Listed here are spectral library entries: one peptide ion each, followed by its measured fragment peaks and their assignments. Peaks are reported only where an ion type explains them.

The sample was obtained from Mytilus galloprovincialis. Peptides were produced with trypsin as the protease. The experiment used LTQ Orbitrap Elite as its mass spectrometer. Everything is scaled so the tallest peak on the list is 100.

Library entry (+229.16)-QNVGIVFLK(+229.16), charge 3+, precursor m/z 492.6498
120.081 : 33 <immonium F>; 230.170 : 27 <intact tag>;
330.234 : 4 <a1>; 358.229 : 11 <b1>;
376.275 : 41 <y1>; 444.278 : 8 <a2>;
472.272 : 46 <b2>; 489.360 : 47 <y2>;
543.344 : 10 <a3>; 571.342 : 13 <b3>;
628.362 : 100 <b4>; 636.428 : 31 <y3>;
713.450 : 19 <a5>; 735.496 : 10 <y4>;
741.445 : 32 <b5>; 840.514 : 10 <b6>
Confidence in the match: 99%

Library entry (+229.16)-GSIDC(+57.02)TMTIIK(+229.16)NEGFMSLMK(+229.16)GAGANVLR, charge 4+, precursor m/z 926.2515
104.053 : 6 <immonium M>; 120.081 : 9 <immonium F>;
158.093 : 4 <y1-NH3>; 175.119 : 41 <y1>;
230.170 : 100 <intact tag>; 271.176 : 4 <y2-NH3>;
287.193 : 8 <b1>; 288.205 : 5 <y2>;
346.230 : 10 <a2>; 374.224 : 16 <b2>;
387.273 : 5 <y3>; 459.313 : 7 <a3>;
487.307 : 13 <b3>; 602.334 : 53 <b4>;
629.372 : 14 <y6>; 685.482 : 4 <internal TIIK(+229.16)>;
700.407 : 5 <y7>; 734.371 : 8 <a5>;
757.430 : 30 <y8>; 762.366 : 20 <b5>;
835.417 : 10 <a6>; 845.401 : 5 <b6-H2O>;
863.415 : 28 <b6>; 966.456 : 6 <a7>;
994.451 : 26 <b7>; 1067.501 : 6 <a8>;
1077.493 : 19 <b8-H2O>; 1095.502 : 33 <b8>;
1114.686 : 9 <y9>; 1190.571 : 9 <b9-H2O>;
1208.580 : 20 <b9>; 1245.726 : 10 <y10>;
1247.707 : 10 <y19++>; 1303.659 : 5 <b10-H2O>;
1321.663 : 19 <b10>; 1420.301 : 4 <y22++>;
1445.842 : 11 <y12>; 1576.863 : 7 <y13>;
1678.931 : 7 <b11>; 1780.963 : 12 <y15>;
1909.997 : 8 <y16>
Confidence in the match: 99%

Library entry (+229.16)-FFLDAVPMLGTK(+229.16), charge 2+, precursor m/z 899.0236
120.080 : 6 <immonium F>; 187.071 : 1 <internal DA>;
201.106 : 8 <internal PM-CO>; 229.101 : 7 <internal PM>;
229.118 : 2 <internal LD>; 230.170 : 77 <intact tag>;
233.165 : 2 <internal FL-CO>; 261.160 : 1 <internal FL>;
286.140 : 1 <internal DAV>; 300.155 : 3 <internal LDA>;
342.185 : 3 <internal PML>; 349.244 : 20 <a1>;
376.187 : 6 <internal FLD>; 376.276 : 15 <y1>;
377.239 : 30 <b1>; 447.224 : 3 <internal FLDA>;
477.323 : 6 <y2>; 496.312 : 11 <a2>;
524.307 : 23 <b2>; 534.344 : 19 <y3>;
609.396 : 4 <a3>; 637.390 : 10 <b3>;
647.428 : 13 <y4>; 752.418 : 100 <b4>;
778.471 : 3 <y5>; 795.462 : 8 <a5>;
823.454 : 40 <b5>; 857.514 : 2 <y6-H2O>;
875.521 : 39 <y6>; 894.527 : 7 <a6>;
922.523 : 15 <b6>; 974.587 : 3 <y7>;
1045.624 : 3 <y8>; 1150.613 : 1 <b8>;
1160.649 : 2 <y9>
Confidence in the match: 99%

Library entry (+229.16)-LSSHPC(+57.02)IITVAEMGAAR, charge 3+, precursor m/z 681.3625
110.071 : 100 <immonium H>; 133.043 : 13 <immonium C(cam)>;
175.119 : 26 <y1>; 229.130 : 10 <y2-NH3>;
230.170 : 88 <intact tag>; 272.160 : 6 <internal TVA>;
315.258 : 17 <a1>; 327.693 : 9 <b4++>;
343.254 : 32 <b1>; 371.174 : 18 <internal PC(+57.02)I>;
374.215 : 10 <y4>; 430.286 : 26 <b2>;
456.234 : 16 <b6++>; 488.225 : 7 <y5-NH3>;
489.323 : 22 <a3>; 499.308 : 14 <b3-H2O>;
505.255 : 23 <y5>; 517.318 : 71 <b3>;
626.382 : 53 <a4>; 634.299 : 8 <y6>;
636.367 : 8 <b4-H2O>; 654.376 : 99 <b4>;
705.334 : 30 <y7>; 804.403 : 31 <y8>;
905.451 : 61 <y9>; 1018.539 : 37 <y10>;
1131.614 : 15 <y11>; 1291.638 : 9 <y12>;
1388.697 : 6 <y13>
Confidence in the match: 99%

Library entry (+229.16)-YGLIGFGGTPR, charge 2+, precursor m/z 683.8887
112.087 : 5 <immonium R-NH3>; 120.081 : 31 <immonium F>;
136.076 : 8 <immonium Y>; 175.119 : 20 <y1>;
216.098 : 5 <internal GGT>; 230.170 : 100 <intact tag>;
255.145 : 75 <y2-NH3>; 262.119 : 6 <internal GFG>;
272.172 : 26 <y2>; 284.197 : 3 <internal GLI>;
319.141 : 3 <internal GFGG>; 356.192 : 3 <y3-NH3>;
365.238 : 23 <a1>; 393.234 : 17 <b1>;
422.260 : 4 <a2>; 450.255 : 37 <b2>;
487.263 : 5 <y5>; 535.344 : 29 <a3>;
563.339 : 55 <b3>; 648.427 : 6 <a4>;
674.324 : 3 <y7-NH3>; 676.423 : 21 <b4>;
691.352 : 19 <y7>; 733.445 : 41 <b5>;
804.432 : 11 <y8>; 852.522 : 8 <a6>;
880.506 : 6 <b6>; 917.512 : 4 <y9>;
937.534 : 13 <b7>; 966.556 : 3 <a8>;
974.542 : 28 <y10>; 994.557 : 7 <b8>;
1366.763 : 15 <p>
Confidence in the match: 99%

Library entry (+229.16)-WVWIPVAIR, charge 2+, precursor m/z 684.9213
158.092 : 4 <y1-NH3>; 175.119 : 42 <y1>;
230.170 : 100 <intact tag>; 268.165 : 43 <internal PVA>;
288.203 : 3 <y2>; 342.213 : 15 <y3-NH3>;
359.240 : 6 <y3>; 381.249 : 10 <internal IPVA>;
388.254 : 23 <a1>; 416.250 : 40 <b1>;
487.323 : 8 <a2>; 515.318 : 53 <b2>;
538.335 : 23 <y5-NH3>; 555.361 : 42 <y5>;
668.446 : 16 <y6>; 673.400 : 6 <a3>;
701.396 : 59 <b3>; 814.483 : 35 <b4>;
854.525 : 22 <y7>; 953.593 : 24 <y8>
Confidence in the match: 99%